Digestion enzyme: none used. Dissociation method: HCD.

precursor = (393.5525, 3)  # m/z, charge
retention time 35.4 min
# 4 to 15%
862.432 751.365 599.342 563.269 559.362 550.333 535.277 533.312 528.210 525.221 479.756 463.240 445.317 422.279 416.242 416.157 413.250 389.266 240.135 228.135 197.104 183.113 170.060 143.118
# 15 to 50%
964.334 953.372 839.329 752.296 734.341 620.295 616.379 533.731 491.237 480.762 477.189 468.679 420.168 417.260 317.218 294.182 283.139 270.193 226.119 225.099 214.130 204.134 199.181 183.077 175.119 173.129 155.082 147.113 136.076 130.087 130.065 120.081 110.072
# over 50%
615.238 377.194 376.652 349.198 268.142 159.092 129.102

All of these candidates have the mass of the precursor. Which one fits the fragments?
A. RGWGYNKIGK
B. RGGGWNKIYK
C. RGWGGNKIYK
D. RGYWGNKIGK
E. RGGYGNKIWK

Option D. Number of matched b and y ions: 9 for A, 2 for B, 2 for C, 12 for D and 3 for E.

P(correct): 0.99
Identified fragments:
y1: 147.113
y2: 204.134
y3: 317.218
y4: 445.317
y5: 559.362
y6: 616.379
b2: 214.130
b3: 377.194
b4: 563.269
b5: 620.295
b6: 734.341
b7: 862.432
y1-H2O: 129.102
y1-NH3: 130.087
b2-NH3: 197.104
a3: 349.198
a4: 535.277
int GNKI: 413.250
imm Y: 136.076
imm W: 159.092